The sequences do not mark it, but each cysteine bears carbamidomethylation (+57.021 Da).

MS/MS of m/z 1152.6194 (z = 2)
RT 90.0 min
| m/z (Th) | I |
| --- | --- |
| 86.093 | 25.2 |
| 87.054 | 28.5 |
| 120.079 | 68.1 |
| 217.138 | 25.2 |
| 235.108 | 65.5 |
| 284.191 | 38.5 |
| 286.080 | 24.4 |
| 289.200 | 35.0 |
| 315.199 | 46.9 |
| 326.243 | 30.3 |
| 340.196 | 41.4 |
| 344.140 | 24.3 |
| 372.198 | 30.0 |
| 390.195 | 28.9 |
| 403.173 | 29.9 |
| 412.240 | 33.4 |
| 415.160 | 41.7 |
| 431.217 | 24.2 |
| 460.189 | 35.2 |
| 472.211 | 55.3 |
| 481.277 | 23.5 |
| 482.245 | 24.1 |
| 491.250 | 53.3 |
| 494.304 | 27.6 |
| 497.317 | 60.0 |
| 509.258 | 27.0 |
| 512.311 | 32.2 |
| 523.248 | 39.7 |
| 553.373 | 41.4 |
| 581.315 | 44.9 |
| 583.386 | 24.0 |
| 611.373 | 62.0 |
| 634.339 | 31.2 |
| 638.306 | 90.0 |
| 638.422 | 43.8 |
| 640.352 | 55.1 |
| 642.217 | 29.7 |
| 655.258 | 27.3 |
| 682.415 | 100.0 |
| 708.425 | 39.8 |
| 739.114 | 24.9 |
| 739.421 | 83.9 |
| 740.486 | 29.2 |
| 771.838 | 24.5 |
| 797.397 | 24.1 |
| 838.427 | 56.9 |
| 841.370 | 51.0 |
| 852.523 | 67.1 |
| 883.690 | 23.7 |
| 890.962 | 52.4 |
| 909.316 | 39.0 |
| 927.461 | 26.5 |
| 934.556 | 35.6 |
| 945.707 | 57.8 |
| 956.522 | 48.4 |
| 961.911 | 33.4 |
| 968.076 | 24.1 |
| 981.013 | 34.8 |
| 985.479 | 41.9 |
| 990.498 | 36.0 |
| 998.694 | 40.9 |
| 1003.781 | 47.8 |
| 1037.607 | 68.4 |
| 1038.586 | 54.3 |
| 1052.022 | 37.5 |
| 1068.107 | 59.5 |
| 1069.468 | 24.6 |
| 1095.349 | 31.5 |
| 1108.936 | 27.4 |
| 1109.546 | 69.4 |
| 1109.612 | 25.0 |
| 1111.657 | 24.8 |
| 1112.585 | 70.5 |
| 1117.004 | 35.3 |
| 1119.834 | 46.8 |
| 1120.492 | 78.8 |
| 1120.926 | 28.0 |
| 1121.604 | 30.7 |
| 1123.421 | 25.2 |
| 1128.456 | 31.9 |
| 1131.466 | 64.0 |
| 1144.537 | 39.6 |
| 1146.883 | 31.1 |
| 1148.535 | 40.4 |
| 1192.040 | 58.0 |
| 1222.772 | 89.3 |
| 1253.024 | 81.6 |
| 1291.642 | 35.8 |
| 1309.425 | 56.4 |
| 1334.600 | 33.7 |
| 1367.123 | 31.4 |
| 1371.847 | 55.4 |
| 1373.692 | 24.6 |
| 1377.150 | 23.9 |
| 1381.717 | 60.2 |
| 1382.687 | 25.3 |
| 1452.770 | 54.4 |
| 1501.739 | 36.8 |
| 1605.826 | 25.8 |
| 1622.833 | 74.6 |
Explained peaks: 390.195 is y_3; 491.250 is y_4; 638.306 is y_5; 838.427 is y_7; 634.339 is y_12^2; 1381.717 is y_13; 1622.833 is y_16; 326.243 is b_3; 512.311 is b_5; 611.373 is b_6; 682.415 is b_7; 739.421 is b_8; 852.523 is b_9; 1037.607 is b_11; 1605.826 is y_16-17; 981.013 is y_20-18^2; 494.304 is b_5-18; 86.093 is L/I immonium; 87.054 is N immonium; 120.079 is F immonium
Putative IDs: {"LVIADVAGLANGTGTLTVFTNEK": "90%"}
Modified residues: none
Calculated monoisotopic mass: 2303.2373 Da
Intensity explained: 25%
Bonds covered: 12 of 22
Order not fixed by the main ion series: L1-I3, A4-D5, G12-L16, T17-V18, N21-K23

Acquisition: Sampled organism(s): Morus alba. Experimental condition: material: suspension culture cells; extract: total protein, phenol extraction, tryptic digest. For digestion, trypsin was used. How were the spectra acquired? On 6550 iFunnel Q-TOF LC/MS, using CID.